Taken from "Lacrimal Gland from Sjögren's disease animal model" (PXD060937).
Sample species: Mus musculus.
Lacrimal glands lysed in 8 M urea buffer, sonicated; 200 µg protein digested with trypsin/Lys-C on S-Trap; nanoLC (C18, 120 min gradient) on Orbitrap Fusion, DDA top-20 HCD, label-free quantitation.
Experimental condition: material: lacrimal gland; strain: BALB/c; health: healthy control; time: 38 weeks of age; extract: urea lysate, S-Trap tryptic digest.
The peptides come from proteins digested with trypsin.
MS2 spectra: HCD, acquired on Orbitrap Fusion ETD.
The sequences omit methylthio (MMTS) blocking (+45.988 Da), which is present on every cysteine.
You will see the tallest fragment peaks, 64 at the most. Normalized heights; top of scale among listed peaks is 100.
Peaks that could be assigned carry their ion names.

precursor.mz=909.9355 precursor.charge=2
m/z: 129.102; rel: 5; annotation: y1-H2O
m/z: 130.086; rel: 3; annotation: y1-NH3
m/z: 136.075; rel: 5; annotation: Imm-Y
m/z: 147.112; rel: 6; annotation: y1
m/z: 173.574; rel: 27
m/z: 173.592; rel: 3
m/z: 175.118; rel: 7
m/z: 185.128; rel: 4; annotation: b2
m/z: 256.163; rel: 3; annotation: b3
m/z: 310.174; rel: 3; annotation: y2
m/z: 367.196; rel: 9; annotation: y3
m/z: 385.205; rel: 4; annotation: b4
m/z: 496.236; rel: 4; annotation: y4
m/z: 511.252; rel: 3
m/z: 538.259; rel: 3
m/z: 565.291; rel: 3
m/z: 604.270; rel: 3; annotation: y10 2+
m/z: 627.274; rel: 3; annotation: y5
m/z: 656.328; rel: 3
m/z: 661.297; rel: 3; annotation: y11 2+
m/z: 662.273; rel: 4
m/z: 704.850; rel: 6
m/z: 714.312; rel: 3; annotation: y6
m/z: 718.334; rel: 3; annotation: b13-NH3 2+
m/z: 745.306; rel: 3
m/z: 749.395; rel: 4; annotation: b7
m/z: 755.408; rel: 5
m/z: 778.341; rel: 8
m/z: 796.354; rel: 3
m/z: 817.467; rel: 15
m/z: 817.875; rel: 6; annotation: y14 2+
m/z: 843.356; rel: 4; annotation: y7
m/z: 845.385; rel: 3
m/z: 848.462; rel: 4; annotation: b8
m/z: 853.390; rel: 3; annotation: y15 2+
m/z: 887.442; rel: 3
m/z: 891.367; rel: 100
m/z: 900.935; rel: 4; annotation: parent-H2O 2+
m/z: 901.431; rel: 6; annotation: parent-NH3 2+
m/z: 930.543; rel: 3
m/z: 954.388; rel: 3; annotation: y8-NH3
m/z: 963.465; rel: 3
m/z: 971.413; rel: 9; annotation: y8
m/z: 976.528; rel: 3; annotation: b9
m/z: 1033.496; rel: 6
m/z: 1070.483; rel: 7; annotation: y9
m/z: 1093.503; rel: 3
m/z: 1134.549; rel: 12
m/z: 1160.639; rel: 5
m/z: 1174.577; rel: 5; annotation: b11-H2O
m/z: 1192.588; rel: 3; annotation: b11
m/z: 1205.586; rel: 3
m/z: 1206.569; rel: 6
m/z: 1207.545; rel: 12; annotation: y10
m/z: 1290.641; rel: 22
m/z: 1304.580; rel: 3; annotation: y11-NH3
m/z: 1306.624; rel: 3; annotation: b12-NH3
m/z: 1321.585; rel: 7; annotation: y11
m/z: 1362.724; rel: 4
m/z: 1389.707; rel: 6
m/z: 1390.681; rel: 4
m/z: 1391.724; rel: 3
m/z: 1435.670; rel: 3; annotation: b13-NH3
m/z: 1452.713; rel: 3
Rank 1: LAAELNHVQESMEGYK (prob. 0.99)
Molecular formula: C78H123N21O27S
Calculated mass: 1817.8618 Da
Bond coverage: 15 of 15
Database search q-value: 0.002
Protein: Keratin, type II cuticular 87 (Krt87, Q6IMF0)
Taxon: Mus musculus
Likely also present: AASDIAMTELPPTHPIR/2 at m/z 910.47, with y1 175.12, y7 817.47, y8 930.54, y10 1160.64, y12 1362.72